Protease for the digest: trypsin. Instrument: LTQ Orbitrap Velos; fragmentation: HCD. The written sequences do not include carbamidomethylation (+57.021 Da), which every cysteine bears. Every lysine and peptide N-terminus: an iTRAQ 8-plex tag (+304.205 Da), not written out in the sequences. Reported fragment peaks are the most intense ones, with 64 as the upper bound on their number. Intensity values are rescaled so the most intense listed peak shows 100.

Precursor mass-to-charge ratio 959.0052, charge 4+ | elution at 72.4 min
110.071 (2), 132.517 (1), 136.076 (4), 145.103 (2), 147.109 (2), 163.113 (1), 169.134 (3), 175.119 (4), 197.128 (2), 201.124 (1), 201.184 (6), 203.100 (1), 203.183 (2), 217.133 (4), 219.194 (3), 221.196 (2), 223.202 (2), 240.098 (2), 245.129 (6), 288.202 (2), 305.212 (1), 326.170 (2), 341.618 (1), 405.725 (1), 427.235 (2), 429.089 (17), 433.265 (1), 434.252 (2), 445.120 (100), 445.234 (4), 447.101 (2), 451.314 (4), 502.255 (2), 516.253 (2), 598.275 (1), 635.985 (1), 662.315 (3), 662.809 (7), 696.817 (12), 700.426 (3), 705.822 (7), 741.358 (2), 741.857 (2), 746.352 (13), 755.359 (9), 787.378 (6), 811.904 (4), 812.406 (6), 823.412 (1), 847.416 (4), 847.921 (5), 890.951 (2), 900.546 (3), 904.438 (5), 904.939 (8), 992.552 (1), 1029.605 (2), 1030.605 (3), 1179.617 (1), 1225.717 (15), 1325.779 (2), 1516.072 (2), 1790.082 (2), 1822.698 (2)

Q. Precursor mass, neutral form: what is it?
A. Mass (neutral) 3831.992 Da, computed as (m/z − 1.00728) × 4.

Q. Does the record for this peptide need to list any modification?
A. Negative.

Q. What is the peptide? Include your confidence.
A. QGCHPFYESVIANPFVTEQVPVESLAEVLLR
How sure: secure, 99%

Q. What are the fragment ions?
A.
ion	m/z
H immonium	110.071
Y immonium	136.076
y1	175.119
y2	288.202
cleaved tag	305.212
int(PVE)	326.170
b1	433.265
b6++	516.253
b8++	662.315
b9-H2O++	696.817
y6	700.426
b9++	705.822
b10-H2O++	746.352
b10++	755.359
b4	787.378
b11++	811.904
b11++ iso1	812.406
b12++	847.416
b12++ iso1	847.921
y8	900.546
b13++	904.438
b13++ iso1	904.939
y9	1029.605
y11	1225.717

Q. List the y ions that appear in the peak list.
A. y1, y2, y6, y8, y9 and y11.

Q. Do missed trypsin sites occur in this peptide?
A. No missed sites.

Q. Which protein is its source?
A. NBAS subunit of NRZ tethering complex (Nbas, F1M0U5, Rattus norvegicus), residues 1503 to 1533.

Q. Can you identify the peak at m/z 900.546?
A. Ion: y8. m/z: 900.546. Corresponds to the last 8 residues (SLAEVLLR), charge 1+.